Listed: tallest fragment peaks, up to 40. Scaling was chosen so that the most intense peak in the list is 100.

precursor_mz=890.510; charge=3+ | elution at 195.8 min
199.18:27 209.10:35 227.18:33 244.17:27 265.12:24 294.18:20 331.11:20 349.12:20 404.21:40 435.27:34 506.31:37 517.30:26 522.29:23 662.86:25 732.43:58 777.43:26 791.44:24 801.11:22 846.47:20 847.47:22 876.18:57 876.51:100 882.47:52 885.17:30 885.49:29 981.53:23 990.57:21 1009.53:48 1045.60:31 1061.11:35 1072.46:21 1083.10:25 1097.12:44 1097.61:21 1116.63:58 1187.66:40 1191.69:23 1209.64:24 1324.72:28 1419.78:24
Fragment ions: 199.18 is a2; 227.18 is b2; 404.21 is y4; 435.27 is b4; 506.31 is b5; 517.30 is y5; 662.86 is y13++; 791.44 is y23+++; 847.47 is b17-H2O++; 990.57 is b10; 1116.63 is y11; 1187.66 is y12; 1324.72 is y13
First choice: LIAHAGSLLNLAK(carb)HAASTVQILGAEK
Estimated probability: 0.70
Next best: (carb)-LIAHAGSLLNLAKHAASTVQILGAEK, probability 0.15
The peaks do not settle the modification site.
From protein: Nucleolar protein 58 (NOP58, Q9Y2X3)
Organism: Homo sapiens

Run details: The sample material stems from Homo sapiens. Recorded for this sample: strain: LoVo. Cleaved with trypsin. Peptide fragmentation: HCD.